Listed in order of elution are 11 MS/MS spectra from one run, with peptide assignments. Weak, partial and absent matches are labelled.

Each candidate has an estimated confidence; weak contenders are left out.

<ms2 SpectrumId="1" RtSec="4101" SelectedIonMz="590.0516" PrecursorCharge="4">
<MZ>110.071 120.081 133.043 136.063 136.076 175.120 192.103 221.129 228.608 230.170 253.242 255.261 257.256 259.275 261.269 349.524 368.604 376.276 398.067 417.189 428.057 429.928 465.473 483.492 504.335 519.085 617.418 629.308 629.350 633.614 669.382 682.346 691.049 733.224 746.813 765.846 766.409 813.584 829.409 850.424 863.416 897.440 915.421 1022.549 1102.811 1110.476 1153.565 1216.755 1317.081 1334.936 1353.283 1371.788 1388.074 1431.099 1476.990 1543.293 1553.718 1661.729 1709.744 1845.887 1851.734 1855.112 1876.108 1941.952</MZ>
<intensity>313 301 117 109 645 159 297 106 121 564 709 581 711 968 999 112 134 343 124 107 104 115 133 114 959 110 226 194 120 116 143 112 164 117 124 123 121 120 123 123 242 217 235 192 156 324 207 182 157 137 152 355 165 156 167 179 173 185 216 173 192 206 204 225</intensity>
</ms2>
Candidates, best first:
  MREIVHMQAGQC(cam)GNQIGAK(tmt): 0.90
Modifications: carbamidomethylation on C12 and a TMT 6/10/11-plex tag on K19 | Monoisotopic mass: 2356.1765 Da | Explained intensity: 22% | Backbone bonds with an ion: 8 of 18 | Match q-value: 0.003 | Residues the ladder does not order: M1-E3, I4-V5, Q8-G10, Q11-Q15, G17-A18
Fragment assignments:
110.071: immonium H
133.043: immonium C(cam)
136.063: b2-NH3^2
230.170: tag ion
376.276: y1
417.189: b3
504.335: y3
617.418: y4
629.350: b5
766.409: b6
897.440: b7
1153.565: b10

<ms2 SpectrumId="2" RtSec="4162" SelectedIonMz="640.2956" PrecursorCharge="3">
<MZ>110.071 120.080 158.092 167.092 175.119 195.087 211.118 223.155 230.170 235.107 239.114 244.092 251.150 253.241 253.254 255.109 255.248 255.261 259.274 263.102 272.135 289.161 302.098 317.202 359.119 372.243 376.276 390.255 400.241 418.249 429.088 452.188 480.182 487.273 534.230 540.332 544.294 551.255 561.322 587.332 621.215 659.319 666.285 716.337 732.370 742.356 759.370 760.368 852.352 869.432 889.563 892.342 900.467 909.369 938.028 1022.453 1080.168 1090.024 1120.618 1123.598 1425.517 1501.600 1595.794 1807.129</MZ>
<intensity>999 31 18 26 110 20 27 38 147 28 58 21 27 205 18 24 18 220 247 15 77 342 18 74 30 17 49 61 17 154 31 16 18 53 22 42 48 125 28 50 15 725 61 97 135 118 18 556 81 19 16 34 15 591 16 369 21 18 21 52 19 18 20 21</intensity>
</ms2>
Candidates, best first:
  (tmt)-STS(-h2o)GDTHLGGEDFDNR: 0.80
  (tmt)-STSGD(-h2o)THLGGEDFDNR: 0.05
The doubt is over which residue is modified.
Fragment assignments (first sequence):
110.071: immonium H
120.080: immonium F
158.092: y1-NH3
175.119: y1
211.118: int TH-CO
223.155: int HL-CO
230.170: tag ion
235.107: int DF-CO
239.114: int TH
244.092: int GGE
251.150: int HL
263.102: int DF
272.135: y2-NH3
289.161: y2
302.098: int GED
317.202: b1
359.119: int GGED
390.255: a2
400.241: b2-H2O
418.249: b2
487.273: b3
534.230: y4-NH3
544.294: b4
551.255: y4
659.319: b5
666.285: y5
732.370: a6
742.356: b6-H2O
760.368: b6
852.352: y7
892.342: y8-NH3
909.369: y8
1022.453: y9

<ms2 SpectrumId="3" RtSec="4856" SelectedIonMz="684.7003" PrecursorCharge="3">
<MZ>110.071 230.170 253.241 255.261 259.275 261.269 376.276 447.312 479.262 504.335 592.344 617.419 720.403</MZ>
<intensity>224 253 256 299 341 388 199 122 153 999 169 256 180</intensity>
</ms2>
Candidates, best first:
  EIVHLQAGQC(cam)GNQIGAK(tmt): 0.45
  EIVHIQAGQC(cam)GNQIGAK(tmt): 0.45
The sequence fits with Ile and with Leu.
Fragment assignments (first sequence):
110.071: immonium H
230.170: tag ion
376.276: y1
447.312: y2
479.262: b4
504.335: y3
592.344: b5
617.419: y4
720.403: b6

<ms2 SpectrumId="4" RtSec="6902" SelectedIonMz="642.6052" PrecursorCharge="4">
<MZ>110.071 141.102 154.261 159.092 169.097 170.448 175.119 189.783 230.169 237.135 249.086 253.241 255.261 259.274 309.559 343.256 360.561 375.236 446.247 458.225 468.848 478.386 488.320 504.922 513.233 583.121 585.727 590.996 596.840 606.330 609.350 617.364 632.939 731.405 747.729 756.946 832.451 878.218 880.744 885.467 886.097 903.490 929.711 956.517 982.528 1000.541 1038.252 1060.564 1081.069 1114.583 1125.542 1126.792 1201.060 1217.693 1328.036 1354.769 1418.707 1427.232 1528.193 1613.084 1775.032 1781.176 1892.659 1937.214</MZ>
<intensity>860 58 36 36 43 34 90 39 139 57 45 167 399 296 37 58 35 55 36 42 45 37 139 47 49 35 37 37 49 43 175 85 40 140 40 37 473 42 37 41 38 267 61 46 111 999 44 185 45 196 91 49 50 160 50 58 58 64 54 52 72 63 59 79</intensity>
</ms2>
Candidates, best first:
  (tmt)-TDK(tmt)WIDVHNPATNE(me)VVTR: 0.35
Fragment assignments:
110.071: immonium H
141.102: int PA-CO
159.092: immonium W
169.097: int PA
175.119: y1
230.169: tag ion
237.135: int VH
375.236: y3
446.247: b2
458.225: int TNE(me)V
609.350: b6^2
617.364: y5
731.405: y6
832.451: y7
903.490: y8
982.528: y9-H2O
1000.541: y9
1114.583: y10
1217.693: b6

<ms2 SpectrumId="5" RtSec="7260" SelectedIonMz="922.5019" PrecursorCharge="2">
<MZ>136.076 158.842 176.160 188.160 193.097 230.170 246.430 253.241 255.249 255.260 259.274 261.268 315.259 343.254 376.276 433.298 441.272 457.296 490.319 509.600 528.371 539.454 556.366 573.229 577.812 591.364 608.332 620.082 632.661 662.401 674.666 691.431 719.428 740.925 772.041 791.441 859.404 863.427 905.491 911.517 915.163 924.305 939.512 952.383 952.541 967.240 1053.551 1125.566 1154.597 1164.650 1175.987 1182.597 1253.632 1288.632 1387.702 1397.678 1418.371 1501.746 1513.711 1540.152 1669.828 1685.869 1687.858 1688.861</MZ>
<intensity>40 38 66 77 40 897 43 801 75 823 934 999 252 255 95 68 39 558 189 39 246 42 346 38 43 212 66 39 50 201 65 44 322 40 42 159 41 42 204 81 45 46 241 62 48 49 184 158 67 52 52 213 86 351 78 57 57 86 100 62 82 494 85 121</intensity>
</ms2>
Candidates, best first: no reliable match

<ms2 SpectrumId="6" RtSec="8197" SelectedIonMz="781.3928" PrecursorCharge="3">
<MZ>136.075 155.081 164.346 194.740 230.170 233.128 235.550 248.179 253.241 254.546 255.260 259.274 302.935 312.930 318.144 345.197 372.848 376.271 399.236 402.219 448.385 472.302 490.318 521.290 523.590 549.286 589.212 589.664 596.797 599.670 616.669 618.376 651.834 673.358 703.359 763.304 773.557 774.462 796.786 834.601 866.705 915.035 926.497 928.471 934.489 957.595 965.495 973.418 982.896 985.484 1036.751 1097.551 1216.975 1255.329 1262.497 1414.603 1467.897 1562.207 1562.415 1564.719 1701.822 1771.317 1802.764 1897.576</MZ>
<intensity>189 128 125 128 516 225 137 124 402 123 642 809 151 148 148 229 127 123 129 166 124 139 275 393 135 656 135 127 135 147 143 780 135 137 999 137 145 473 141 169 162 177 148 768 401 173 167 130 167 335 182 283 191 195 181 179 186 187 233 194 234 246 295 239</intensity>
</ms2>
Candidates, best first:
  (tmt)-N(deam)GFPGPQGPYYC(cam)GVGANK(tmt): 0.99
Modifications: a TMT 6/10/11-plex tag on the N-terminus, deamidation on N1, carbamidomethylation on C12 and a TMT 6/10/11-plex tag on K18 | Monoisotopic mass: 2341.1567 Da | Explained intensity: 42% | Backbone bonds with an ion: 12 of 17 | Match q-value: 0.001 | Protein's organism: Mytilus galloprovincialis | Residues the ladder does not order: P4-G5, P6-Q7, P9-Y10, G13-V14, G15-A16
Fragment assignments:
136.075: immonium Y
230.170: tag ion
318.144: int GPY
345.197: b1
376.271: y1
402.219: b2
490.318: y2
521.290: a3
549.286: b3
618.376: y4
703.359: b5
774.462: y6
928.471: b7
934.489: y7
985.484: b8
1097.551: y8

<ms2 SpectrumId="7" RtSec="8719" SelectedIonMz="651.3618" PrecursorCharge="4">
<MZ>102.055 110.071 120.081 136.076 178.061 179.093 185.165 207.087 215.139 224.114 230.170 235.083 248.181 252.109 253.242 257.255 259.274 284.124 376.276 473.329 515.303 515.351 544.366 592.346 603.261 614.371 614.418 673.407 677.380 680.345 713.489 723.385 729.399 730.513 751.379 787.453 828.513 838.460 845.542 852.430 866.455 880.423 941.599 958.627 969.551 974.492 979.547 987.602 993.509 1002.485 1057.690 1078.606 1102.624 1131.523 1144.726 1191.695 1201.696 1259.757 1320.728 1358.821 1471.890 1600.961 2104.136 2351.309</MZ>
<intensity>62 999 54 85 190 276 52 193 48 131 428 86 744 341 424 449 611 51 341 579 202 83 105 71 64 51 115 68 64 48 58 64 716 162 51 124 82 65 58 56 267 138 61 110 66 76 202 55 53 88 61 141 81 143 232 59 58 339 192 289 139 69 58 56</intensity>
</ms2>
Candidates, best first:
  (tmt)-GH(cam)YTEGAELVDSVLDVVRK(tmt): 0.65
Fragment assignments:
102.055: immonium E
110.071: immonium H
136.076: immonium Y
230.170: tag ion
376.276: y1
515.351: y2-NH3
614.418: y3-NH3
713.489: y4-NH3
730.513: y4
828.513: y5-NH3
845.542: y5
941.599: y6-NH3
958.627: y6
974.492: a7
1002.485: b7
1057.690: y7
1131.523: b8
1144.726: y8
1259.757: y9
1358.821: y10
1471.890: y11
1600.961: y12
2104.136: y17-H2O

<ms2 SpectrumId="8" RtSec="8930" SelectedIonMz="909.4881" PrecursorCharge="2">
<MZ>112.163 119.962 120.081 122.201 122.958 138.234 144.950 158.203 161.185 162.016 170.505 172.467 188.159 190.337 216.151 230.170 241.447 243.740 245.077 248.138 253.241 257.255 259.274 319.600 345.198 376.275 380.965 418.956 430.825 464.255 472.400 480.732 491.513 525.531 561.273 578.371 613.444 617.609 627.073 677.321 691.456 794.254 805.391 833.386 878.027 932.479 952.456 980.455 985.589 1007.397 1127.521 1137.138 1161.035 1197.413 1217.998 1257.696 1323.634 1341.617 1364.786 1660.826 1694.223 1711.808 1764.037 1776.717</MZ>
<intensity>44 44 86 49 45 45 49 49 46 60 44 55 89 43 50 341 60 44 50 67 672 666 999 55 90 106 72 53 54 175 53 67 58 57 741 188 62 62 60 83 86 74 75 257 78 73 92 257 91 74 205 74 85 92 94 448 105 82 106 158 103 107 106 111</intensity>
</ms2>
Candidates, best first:
  (tmt)-DTN(deam)GSQFFLTTK(tmt): 0.98
Modifications: a TMT 6/10/11-plex tag on the N-terminus, deamidation on N3 and a TMT 6/10/11-plex tag on K12 | Monoisotopic mass: 1816.9613 Da | Explained intensity: 36% | Backbone bonds with an ion: 7 of 11 | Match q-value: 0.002 | Residues the ladder does not order: T2-N3, G4-Q6
Fragment assignments:
120.081: immonium F
230.170: tag ion
345.198: b1
376.275: y1
561.273: b3
578.371: y3
691.456: y4
805.391: a6
833.386: b6
952.456: a7
980.455: b7
985.589: y6
1127.521: b8
1257.696: y9
1323.634: b10-H2O

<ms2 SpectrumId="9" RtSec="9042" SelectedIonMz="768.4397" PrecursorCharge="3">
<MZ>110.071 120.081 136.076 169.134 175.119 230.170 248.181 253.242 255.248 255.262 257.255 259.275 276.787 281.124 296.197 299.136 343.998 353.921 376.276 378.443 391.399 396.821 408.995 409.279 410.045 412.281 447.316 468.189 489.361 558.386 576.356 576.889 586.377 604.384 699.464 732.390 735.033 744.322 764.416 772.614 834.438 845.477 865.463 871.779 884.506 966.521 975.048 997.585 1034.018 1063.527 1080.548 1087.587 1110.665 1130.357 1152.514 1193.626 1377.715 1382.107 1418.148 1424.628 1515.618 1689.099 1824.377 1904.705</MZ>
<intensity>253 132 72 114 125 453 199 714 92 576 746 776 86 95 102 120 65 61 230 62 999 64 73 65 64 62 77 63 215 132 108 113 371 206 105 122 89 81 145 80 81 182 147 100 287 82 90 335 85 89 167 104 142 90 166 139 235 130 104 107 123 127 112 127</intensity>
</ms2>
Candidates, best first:
  DLK(tmt)PSNLLLNTTC(cam)DLK(tmt): 0.99
Modifications: a TMT 6/10/11-plex tag on K3, carbamidomethylation on C13 and a TMT 6/10/11-plex tag on K16 | Monoisotopic mass: 2302.2972 Da | Explained intensity: 29% | Backbone bonds with an ion: 11 of 15 | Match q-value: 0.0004 | Protein's organism: Mytilus galloprovincialis | Residues the ladder does not order: D1-K3, P4-N6
Fragment assignments:
230.170: tag ion
281.124: int PSN-H2O
299.136: int PSN
376.276: y1
489.361: y2
558.386: a3
586.377: b3
604.384: y3
764.416: y4
865.463: y5
884.506: b6
966.521: y6
997.585: b7
1063.527: y7-NH3
1080.548: y7
1110.665: b8
1193.626: y8

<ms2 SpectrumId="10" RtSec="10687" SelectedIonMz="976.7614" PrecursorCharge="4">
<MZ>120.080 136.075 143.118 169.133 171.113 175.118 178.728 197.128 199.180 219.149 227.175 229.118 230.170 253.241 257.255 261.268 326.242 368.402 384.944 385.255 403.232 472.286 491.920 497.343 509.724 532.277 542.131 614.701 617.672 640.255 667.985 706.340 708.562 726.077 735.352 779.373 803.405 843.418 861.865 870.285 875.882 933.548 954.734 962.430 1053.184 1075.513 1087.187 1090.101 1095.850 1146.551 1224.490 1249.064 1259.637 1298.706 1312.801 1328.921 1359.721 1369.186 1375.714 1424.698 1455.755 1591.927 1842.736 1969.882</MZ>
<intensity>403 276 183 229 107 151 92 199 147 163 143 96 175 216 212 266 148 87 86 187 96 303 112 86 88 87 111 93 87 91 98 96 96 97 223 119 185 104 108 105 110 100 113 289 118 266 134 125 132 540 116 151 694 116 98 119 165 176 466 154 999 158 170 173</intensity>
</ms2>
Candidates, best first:
  LLVVTDPRTDHQPVTEASYVNIPVIALC(cam)NTDSPLR: 0.90
Modifications: carbamidomethylation on C28 | Monoisotopic mass: 3903.0200 Da | Explained intensity: 38% | Backbone bonds with an ion: 10 of 34 | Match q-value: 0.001 | Protein's organism: Mytilus galloprovincialis | Residues the ladder does not order: V4-I22, P23-V24, C28-D31, P33-L34
Fragment assignments:
136.075: immonium Y
175.118: y1
199.180: a2
227.175: b2
326.242: b3
385.255: y3
472.286: y4
735.352: int PRTDHQ
962.430: y8
1075.513: y9
1146.551: y10
1259.637: y11
1455.755: y13

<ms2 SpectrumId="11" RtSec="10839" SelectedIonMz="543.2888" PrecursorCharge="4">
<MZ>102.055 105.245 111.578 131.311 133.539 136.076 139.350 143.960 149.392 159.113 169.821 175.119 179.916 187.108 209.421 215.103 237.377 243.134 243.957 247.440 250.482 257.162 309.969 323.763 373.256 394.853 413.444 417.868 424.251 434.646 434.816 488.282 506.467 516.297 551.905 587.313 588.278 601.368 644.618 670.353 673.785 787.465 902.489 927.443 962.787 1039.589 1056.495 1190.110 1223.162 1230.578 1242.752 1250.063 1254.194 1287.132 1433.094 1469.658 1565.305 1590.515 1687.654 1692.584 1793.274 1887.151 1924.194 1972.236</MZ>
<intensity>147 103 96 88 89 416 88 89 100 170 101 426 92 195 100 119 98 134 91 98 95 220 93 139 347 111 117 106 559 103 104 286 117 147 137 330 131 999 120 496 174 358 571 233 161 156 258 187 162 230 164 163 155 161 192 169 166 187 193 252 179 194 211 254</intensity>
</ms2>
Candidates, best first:
  (tmt)-GHYT(-h2o)EGAELVDSVLDVVR: 0.60
  (tmt)-GHYTE(-h2o)GAELVDSVLDVVR: 0.20
  (tmt)-GHYTEGAE(-h2o)LVDSVLDVVR: 0.05
The doubt is over which residue is modified.
Fragment assignments (first sequence):
102.055: immonium E
136.076: immonium Y
159.113: int SV-CO
175.119: y1
187.108: int SV
215.103: int VD
243.134: int EL
257.162: y2-NH3
373.256: y3
424.251: b2
488.282: y4
587.313: b3
601.368: y5
670.353: b4
787.465: y7
902.489: y8
927.443: b7
1056.495: b8

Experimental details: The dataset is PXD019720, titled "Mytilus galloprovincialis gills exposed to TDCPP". Organism(s): Mytilus galloprovincialis. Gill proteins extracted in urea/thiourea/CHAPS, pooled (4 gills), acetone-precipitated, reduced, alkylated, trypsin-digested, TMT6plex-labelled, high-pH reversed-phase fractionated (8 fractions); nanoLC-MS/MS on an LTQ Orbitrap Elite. Recorded for this sample: run type: fraction series; material: gills; mixed conditions: control, solvent control (acetone) and TDCPP 10 µg/L at 7 and 28 days; extract: high pH reversed-phase peptide fraction; fraction: fraction 5. The proteins were cleaved with trypsin. Mass spectrometer used: LTQ Orbitrap Elite.